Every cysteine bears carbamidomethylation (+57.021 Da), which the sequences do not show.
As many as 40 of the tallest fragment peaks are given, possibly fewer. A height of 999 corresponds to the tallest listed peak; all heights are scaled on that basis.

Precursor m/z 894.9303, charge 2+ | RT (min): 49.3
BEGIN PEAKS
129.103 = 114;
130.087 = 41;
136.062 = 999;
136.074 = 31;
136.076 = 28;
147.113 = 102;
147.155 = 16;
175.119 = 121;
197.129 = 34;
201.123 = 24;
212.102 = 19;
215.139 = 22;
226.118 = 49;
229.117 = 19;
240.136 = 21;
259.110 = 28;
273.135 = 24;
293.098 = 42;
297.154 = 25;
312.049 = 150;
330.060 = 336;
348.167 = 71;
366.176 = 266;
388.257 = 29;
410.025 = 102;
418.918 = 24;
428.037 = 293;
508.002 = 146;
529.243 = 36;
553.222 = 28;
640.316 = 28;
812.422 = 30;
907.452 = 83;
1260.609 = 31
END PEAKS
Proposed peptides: {"DLHYWSLDNEQAAVK": "90%"}
Modified residues: none | Theoretical neutral mass: 1787.8479 Da | Error: -1.0 ppm | Explained intensity: 22% | From protein: Protein FdhE homolog (fdhE, A6TG82) | Location: 237-251 | Measured neutral mass: 1787.846 Da
Fragment assignments:
BEGIN PEAKS
129.103 = 114 y_1-H2O;
130.087 = 41 y_1-NH3;
136.062 = 999 unknown;
136.074 = 31 unknown;
136.076 = 28 imm(Y);
147.113 = 102 y_1;
147.155 = 16 unknown;
175.119 = 121 unknown;
197.129 = 34 unknown;
201.123 = 24 a_2;
212.102 = 19 unknown;
215.139 = 22 unknown;
226.118 = 49 unknown;
229.117 = 19 b_2;
240.136 = 21 unknown;
259.110 = 28 unknown;
273.135 = 24 unknown;
293.098 = 42 unknown;
297.154 = 25 unknown;
312.049 = 150 unknown;
330.060 = 336 unknown;
348.167 = 71 b_3-H2O;
366.176 = 266 b_3;
388.257 = 29 y_4;
410.025 = 102 unknown;
418.918 = 24 unknown;
428.037 = 293 unknown;
508.002 = 146 unknown;
529.243 = 36 b_4;
553.222 = 28 unknown;
640.316 = 28 unknown;
812.422 = 30 unknown;
907.452 = 83 unknown;
1260.609 = 31 y_11
END PEAKS

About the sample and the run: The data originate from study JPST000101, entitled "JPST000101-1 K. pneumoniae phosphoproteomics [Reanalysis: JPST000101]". The sample comes from Klebsiella pneumoniae. Sample conditions: extract: phosphopeptide enrichment. The digest was prepared with trypsin. Data were collected on TripleTOF 5600.